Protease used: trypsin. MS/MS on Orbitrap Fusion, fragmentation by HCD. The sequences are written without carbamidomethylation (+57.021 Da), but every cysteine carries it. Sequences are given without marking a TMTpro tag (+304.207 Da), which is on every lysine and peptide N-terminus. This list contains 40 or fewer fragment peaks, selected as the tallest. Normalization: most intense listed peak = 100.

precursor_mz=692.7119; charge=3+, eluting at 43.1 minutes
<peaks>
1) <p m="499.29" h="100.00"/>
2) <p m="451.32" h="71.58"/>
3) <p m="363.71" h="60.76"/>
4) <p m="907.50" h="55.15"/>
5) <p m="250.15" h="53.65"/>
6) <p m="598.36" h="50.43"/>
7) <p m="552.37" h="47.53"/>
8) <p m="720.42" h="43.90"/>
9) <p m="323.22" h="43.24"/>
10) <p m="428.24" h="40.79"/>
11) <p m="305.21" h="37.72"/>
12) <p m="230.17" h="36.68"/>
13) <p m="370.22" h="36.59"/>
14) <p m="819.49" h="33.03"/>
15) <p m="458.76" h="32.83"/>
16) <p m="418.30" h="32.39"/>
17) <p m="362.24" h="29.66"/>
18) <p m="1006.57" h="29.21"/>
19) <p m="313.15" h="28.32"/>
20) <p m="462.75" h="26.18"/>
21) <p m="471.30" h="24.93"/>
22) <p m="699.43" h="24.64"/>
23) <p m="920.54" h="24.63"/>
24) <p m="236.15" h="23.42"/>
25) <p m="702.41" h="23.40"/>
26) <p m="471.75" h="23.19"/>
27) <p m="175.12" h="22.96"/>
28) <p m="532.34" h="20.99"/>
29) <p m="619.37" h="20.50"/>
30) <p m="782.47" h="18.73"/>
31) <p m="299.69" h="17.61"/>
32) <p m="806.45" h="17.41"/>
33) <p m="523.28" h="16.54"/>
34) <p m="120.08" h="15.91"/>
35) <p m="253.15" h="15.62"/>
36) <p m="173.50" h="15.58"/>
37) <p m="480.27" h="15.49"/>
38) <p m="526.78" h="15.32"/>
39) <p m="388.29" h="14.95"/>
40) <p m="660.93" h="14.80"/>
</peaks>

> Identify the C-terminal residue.
That is arginine (R).

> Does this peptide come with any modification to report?
Nope.

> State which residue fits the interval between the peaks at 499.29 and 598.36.
Observed difference: 99.07. Matching residue: valine (V). Residue mass: 99.07.

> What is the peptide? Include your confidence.
GHVQESQVTINYAIGR
Match confidence: 0.99

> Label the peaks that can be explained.
y1	175.12
b2^2+	250.15
b3^2+	299.69
whole tag	305.21
b1	362.24
b4^2+	363.71
b5^2+	428.24
b6-H2O^2+	462.75
a2	471.30
b6^2+	471.75
b2	499.29
b7-H2O^2+	526.78
b3	598.36
y7	806.45
y8	907.50
y9	1006.57

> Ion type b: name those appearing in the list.
b1, b2, b3, b4, b5 and b6.

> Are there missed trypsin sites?
Missed sites: 0.

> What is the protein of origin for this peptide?
RNA pseudouridine synthase domain containing 1 (Rpusd1, A6HD41), residues 105 to 120; the same sequence is also encoded elsewhere (other genes: 1).

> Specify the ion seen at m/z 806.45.
That peak, m/z 806.45, is y7: the last 7 residues (INYAIGR), charge 1+.